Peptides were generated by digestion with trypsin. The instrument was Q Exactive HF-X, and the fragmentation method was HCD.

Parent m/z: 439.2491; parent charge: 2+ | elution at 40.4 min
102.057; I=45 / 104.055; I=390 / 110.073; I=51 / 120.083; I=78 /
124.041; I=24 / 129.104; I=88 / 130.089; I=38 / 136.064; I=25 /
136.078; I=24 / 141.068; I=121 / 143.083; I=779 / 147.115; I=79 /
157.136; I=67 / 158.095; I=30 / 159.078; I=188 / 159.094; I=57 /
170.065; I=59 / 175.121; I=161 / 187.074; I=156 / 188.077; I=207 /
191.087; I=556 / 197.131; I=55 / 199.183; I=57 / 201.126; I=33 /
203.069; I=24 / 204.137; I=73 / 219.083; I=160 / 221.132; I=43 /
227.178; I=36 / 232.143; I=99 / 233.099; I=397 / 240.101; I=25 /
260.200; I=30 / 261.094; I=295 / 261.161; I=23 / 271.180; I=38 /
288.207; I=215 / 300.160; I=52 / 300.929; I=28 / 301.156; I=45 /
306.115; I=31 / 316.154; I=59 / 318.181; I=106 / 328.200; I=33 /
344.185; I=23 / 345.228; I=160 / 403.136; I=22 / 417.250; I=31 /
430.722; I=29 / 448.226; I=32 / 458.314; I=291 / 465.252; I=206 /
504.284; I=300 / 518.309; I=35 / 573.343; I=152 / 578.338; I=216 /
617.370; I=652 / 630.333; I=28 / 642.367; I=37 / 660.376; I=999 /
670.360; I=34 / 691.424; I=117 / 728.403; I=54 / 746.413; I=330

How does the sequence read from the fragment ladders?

Charge 2+ and m/z 439.2491 put the neutral mass of the precursor at 876.484 Da.

y ladder, read from the C-terminal end, beginning with water plus a proton (19.018):
y1 147.115: +128.097 = K
y2 204.137: +57.022 = G
y3 318.181: +114.044 = N
y4 465.252: +147.071 = F
y5 578.338: +113.086 = L/I
y6 691.424: +113.086 = L/I
From the final y ion to the whole peptide (MH+): 186.07 = perhaps W, or A + D, or E + G (order unknown)

b ladder (N-terminus first), start = proton (1.007):
b(n) 187.074: +186.067 = perhaps W, or A + D, or E + G (order unknown)
b(n) 300.160: +113.086 = L/I

So far the sequence reads (186.067 Da)LLFNGK, with masses in place of the unread parts. Read L as L or I.

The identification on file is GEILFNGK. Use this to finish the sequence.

Gap 186.067 -> GE (186.064)
The peptide's calculated mass is 876.471 Da.

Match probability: 99%
What each peak is: [(578.338, "y5"), (465.252, "y4"), (159.078, "a2"), (187.074, "b2"), (691.424, "y6"), (318.181, "y3"), (129.104, "y1-H2O"), (147.115, "y1"), (120.083, "immonium F"), (204.137, "y2"), (300.160, "b3"), (301.156, "y3-NH3"), (102.057, "immonium E"), (130.089, "y1-NH3"), (448.226, "y4-NH3")]
Likely also present: SMSDIIGR/2 at m/z 439.73, with y1 175.121, b2 219.083, y2 232.143, b3 306.115, y3 345.228, y4 458.314, y5 573.343, y6 660.376